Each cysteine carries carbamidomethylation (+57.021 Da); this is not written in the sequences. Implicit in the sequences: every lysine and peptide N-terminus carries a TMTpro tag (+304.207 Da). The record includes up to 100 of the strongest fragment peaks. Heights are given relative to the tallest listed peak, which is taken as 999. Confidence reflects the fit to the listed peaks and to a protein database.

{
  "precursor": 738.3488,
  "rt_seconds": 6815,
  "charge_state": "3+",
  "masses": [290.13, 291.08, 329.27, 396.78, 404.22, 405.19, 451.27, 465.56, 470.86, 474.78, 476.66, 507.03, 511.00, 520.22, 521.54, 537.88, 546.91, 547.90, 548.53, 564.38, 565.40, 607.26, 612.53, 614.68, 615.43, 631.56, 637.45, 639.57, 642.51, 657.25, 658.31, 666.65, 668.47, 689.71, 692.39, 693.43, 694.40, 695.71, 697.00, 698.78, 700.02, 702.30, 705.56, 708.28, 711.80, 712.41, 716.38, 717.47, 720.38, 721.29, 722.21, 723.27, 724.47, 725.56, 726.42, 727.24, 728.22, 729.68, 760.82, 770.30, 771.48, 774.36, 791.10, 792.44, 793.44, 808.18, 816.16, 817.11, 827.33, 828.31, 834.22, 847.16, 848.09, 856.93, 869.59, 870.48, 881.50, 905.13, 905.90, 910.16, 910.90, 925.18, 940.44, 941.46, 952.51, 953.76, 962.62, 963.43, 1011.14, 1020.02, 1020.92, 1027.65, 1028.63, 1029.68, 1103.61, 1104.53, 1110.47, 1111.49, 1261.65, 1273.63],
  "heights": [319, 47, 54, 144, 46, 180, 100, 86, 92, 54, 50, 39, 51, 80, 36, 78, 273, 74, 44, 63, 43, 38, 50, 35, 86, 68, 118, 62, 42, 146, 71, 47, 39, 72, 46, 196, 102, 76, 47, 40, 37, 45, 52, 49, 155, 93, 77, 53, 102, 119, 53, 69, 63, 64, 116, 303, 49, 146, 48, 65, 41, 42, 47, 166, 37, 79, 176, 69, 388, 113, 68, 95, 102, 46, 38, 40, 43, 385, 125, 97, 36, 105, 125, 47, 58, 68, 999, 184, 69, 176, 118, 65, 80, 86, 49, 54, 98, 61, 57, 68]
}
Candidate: VCEVCSAYLGLHDN(+0.98)DR 99%
Elemental formula: C86[13C]7H146N24[15N]2O32S2 | Calculated monoisotopic mass: 2212.0213 Da
Identified fragments: 962.62: b14^2, 827.33: y7, 905.13: b13^2, 290.13: y2, 693.43: b3, 405.19: y3, 1020.02: b15^2, 792.44: b4, 711.80: y12^2, 657.25: y5, 396.78: b4^2, 940.44: y8, 637.45: b8^2, 828.31: y7+i, 694.40: b3+i, 1110.47: b7, 470.86: y8^2, 520.22: y4, 658.31: y5+i, 1273.63: b8, 770.30: y6, 564.38: b2, 1111.49: b7+i, 952.51: b5, 1261.65: y11, 1103.61: y9, 760.82: y13^2, 941.46: y8+i, 404.22: b1, 774.36: b4-H2O, 771.48: y6+i, 793.44: b4+i

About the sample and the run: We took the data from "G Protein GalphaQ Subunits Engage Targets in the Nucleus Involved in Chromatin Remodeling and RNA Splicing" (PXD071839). Sample: Homo sapiens. Recorded for this sample: strain: HEK293A; material: cells; extract: streptavidin pulldown of biotinylated proteins; multiplexed conditions: Galphaq(Q209L)-TurboID, Galphaq(wild type)-TurboID, TurboID-CaaX control. Digestion protease: trypsin. Acquisition: CID on Orbitrap Fusion. Fragment tolerance: 0.5 m/z.